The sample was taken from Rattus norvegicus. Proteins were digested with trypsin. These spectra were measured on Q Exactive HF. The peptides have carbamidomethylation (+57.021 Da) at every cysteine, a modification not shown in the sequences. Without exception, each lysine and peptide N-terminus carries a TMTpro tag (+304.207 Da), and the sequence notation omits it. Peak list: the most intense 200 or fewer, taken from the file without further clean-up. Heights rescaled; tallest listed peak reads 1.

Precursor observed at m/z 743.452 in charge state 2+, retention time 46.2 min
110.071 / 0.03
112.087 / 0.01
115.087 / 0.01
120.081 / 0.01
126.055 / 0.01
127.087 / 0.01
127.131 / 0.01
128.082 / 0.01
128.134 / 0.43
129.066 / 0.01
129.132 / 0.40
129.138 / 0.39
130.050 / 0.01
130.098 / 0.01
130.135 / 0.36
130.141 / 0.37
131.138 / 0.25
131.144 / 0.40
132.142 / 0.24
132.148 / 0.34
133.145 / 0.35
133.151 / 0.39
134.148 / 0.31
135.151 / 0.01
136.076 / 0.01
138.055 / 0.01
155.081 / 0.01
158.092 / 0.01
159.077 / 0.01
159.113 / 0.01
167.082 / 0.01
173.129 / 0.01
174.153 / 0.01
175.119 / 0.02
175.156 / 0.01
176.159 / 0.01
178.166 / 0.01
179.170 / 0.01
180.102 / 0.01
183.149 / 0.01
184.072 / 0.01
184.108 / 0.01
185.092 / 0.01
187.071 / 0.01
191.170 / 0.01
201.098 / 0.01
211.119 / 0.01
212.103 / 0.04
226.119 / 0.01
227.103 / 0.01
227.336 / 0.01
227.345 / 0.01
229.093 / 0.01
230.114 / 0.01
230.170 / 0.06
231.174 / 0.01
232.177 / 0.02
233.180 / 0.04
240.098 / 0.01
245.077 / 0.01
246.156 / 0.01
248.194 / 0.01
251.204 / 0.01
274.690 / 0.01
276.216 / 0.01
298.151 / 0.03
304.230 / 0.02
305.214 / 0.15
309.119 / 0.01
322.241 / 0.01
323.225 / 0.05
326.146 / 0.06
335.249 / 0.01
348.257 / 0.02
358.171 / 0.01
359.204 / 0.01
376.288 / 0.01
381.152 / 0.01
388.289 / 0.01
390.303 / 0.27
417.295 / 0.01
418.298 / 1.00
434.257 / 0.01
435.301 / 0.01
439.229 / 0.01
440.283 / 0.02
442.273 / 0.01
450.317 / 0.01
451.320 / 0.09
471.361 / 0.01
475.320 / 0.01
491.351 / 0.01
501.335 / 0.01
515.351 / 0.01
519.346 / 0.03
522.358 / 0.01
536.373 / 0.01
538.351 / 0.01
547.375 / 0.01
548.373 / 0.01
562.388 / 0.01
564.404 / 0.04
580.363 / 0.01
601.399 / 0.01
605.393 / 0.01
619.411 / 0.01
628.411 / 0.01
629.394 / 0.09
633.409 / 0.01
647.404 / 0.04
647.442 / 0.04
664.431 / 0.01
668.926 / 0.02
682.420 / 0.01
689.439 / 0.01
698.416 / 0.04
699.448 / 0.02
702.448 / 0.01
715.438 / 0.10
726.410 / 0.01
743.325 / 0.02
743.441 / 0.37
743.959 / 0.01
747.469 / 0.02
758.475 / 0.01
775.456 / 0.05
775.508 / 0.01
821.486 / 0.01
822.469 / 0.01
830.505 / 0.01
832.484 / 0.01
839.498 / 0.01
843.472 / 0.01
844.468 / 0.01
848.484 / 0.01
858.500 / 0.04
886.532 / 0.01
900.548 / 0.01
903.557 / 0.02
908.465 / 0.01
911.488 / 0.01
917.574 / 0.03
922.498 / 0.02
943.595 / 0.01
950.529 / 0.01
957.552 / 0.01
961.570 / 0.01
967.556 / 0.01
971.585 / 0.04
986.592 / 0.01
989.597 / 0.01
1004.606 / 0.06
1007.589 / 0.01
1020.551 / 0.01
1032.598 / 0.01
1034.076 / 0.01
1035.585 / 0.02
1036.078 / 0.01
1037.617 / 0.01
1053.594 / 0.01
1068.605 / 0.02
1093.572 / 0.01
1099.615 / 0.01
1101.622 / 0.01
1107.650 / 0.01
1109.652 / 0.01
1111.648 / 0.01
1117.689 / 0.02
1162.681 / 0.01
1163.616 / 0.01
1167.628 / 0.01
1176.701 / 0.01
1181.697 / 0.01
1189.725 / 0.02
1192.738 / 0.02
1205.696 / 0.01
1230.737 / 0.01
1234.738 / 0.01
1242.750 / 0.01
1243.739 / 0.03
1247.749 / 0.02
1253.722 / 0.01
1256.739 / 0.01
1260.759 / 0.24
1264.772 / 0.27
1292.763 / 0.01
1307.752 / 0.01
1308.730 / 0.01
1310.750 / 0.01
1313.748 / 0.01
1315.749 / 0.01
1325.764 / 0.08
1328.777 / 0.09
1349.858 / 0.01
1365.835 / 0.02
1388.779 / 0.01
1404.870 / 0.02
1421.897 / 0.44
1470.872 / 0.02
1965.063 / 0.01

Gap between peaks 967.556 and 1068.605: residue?
Gap: 101.049 | Match: threonine (T) | Residue mass: 101.048

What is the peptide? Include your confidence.
* LTQQM(+15.99)IK (almost certain)

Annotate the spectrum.
reporter ion 127.131, reporter ion 128.134, reporter ion 129.132, reporter ion 129.138, reporter ion 130.135, reporter ion 130.141, reporter ion 131.138, reporter ion 131.144, reporter ion 132.142, reporter ion 132.148, reporter ion 133.145, reporter ion 133.151, reporter ion 134.148, reporter ion 135.151, internal TQ-18 212.103, internal TQ 230.114, whole tag 305.214, internal TQQ 358.171, a1 390.303, b1 418.298, y1 451.320, a2 491.351, b2-18 501.335, b2 519.346, y2-17 547.375, y2 564.404, a3 619.411, b3-18 629.394, b3 647.404, y3-64 647.442, a4 747.469, b4 775.456, y4-18 821.486, y4-17 822.469, y4 839.498, b5-64 858.500, y5-64 903.557, b5 922.498, y5-17 950.529, y5 967.556, b6-64 971.585, y6-64 1004.606, a6 1007.589, b6 1035.585, y6 1068.605

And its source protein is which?
Rho-associated protein kinase 2 (Rock2, Q62868), residues 1077 to 1083.

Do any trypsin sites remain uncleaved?
Count: 0.

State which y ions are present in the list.
y1, y2, y4, y5 and y6.